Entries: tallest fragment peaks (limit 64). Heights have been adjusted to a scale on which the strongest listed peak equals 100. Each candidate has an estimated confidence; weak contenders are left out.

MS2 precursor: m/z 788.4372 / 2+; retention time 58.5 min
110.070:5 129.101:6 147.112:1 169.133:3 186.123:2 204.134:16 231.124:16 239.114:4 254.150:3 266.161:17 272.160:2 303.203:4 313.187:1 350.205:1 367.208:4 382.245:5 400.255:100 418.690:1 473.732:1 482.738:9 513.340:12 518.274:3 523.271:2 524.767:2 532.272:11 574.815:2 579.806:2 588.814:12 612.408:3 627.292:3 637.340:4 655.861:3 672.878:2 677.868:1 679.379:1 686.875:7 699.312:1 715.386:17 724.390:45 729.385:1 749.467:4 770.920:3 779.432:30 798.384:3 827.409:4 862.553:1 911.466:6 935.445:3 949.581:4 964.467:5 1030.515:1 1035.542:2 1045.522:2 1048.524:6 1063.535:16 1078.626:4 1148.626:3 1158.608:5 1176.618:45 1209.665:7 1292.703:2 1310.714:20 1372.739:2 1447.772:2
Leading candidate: KHTMESLHVIPVGK
Reliability: 0.99
Runners-up: none in contention
Elemental formula: C70H118N20O19S | Mass error: -0.3 ppm | Explained intensity: 89% | Cleavages seen: 13 of 13 | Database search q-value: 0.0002 | Precursor neutral mass: 1574.860 Da | Stretches of unproven order: none
Marked peaks: 147.112: y(1), 204.134: y(2), 303.203: y(3), 400.255: y(4), 513.340: y(5), 612.408: y(6), 749.467: y(7), 862.553: y(8), 949.581: y(9), 1078.626: y(10), 1209.665: y(11), 1310.714: y(12), 655.861: y(12) 2+, 1447.772: y(13), 724.390: y(13) 2+, 266.161: b(2), 367.208: b(3), 627.292: b(5), 827.409: b(7), 964.467: b(8), 482.738: b(8) 2+, 1063.535: b(9), 532.272: b(9) 2+, 1176.618: b(10), 588.814: b(10) 2+, 637.340: b(11) 2+, 1372.739: b(12), 686.875: b(12) 2+, 715.386: b(13) 2+, 129.101: y(1)-H2O, 186.123: y(2)-H2O, 382.245: y(4)-H2O, 1292.703: y(12)-H2O, 473.732: b(8)-H2O 2+, 1045.522: b(9)-H2O, 523.271: b(9)-H2O 2+, 1158.608: b(10)-H2O, 579.806: b(10)-H2O 2+, 677.868: b(12)-H2O 2+, 1035.542: a(9), 1148.626: a(10), 779.432: parent-H2O 2+, 239.114: internal-HT, 254.150: internal-PVG, 110.070: H immonium

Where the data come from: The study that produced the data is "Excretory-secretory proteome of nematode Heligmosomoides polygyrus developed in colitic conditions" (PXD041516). The sample originates from Heligmosomoides polygyrus bakeri. The study compares the excretory-secretory proteins of Heligmosomoides polygyrus bakeri fourth-stage larvae, males and females, that developed in mice with dextran sulphate sodium-induced colitis or in untreated control mice. Larvae were collected six days after infection, cultured by sex, and their secreted proteins identified by LC-MS/MS. The sample: material: excretory-secretory products; time: L4 stage (6 days post infection). Digested with trypsin. These spectra were measured on LTQ Orbitrap Elite.